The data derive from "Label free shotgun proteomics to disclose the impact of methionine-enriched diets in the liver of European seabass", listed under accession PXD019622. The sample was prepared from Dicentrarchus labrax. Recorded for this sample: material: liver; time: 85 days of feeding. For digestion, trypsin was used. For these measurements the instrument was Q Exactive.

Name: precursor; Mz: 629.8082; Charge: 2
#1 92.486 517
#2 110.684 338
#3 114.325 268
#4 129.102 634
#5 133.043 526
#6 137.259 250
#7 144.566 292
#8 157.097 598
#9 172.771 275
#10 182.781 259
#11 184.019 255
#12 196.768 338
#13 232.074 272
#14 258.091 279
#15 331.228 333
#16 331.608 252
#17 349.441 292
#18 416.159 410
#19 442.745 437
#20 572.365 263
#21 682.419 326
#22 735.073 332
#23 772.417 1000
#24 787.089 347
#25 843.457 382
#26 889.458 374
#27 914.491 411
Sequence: SPC[+57.0215]AAPTGELQK
Confidence: strong, 90%
Mods: carbamidomethylation on C3
Molecular formula: C52H87N15O19S
Calculated mass: 1257.6023 Da
Error: -0.4 ppm
Share of listed intensity explained: 39%
Backbone bonds with an ion: 3 of 11
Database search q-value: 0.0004
Neutral mass: 1257.602 Da
Order not fixed by the main ion series: S1-C3, P6-K12
Identified fragments: y7 772.417, y8 843.457, y9 914.491, b4 416.159, y1-H2O 129.102, a2 157.097, imm C(cam) 133.043